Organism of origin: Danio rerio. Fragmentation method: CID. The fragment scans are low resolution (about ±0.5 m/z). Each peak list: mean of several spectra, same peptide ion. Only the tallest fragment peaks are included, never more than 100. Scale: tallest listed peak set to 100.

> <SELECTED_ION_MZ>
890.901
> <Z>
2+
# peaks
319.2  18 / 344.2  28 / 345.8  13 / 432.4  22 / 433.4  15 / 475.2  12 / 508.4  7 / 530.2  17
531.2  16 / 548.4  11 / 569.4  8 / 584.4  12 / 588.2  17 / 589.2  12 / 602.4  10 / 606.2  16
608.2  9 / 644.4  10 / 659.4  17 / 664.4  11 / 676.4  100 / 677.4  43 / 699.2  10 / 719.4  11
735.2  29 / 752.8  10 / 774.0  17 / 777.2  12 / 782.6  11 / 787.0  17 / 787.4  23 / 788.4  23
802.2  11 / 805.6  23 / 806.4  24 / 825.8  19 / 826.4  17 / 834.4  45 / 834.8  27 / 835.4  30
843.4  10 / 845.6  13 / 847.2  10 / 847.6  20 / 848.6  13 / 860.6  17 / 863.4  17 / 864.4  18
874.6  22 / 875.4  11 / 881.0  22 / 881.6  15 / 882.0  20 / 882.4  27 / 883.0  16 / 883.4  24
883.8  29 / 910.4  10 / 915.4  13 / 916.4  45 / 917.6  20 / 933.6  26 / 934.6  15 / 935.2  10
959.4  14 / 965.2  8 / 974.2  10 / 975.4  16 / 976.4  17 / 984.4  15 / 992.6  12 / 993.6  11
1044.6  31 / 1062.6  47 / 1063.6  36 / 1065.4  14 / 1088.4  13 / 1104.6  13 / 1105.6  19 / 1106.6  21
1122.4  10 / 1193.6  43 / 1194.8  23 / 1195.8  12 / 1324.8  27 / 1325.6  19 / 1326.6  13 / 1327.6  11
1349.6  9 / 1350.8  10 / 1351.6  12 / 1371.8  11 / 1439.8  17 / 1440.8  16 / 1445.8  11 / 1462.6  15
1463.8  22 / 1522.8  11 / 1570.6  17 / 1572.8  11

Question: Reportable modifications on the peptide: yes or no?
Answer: Modifications to report: none.

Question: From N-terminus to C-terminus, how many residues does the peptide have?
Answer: The peptide has 15 residues.

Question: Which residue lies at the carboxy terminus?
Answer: Residue: lysine (K).

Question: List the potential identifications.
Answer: IPMDMMEQEPFLGDK, 99%

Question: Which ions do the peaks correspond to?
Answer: 319.2 y3, 432.4 y4, 588.2 b5, 659.4 y6-NH3, 676.4 y6, 677.4 y6 isotope, 719.4 b6, 805.6 y7, 834.4 y14++, 933.6 y8, 934.6 y8 isotope, 959.4 b8-NH3, 976.4 b8, 1062.6 y9, 1063.6 y9 isotope, 1105.6 b9, 1193.6 y10, 1324.8 y11, 1349.6 b11, 1439.8 y12, 1440.8 y12 isotope, 1445.8 b12-NH3, 1462.6 b12, 1570.6 y13

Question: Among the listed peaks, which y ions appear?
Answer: y3, y4, y6, y7, y8, y9, y10, y11, y12, y13 and y14.

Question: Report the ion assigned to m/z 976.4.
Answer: At m/z 976.4: b8, corresponding to the first 8 residues (IPMDMMEQ), charge 1+.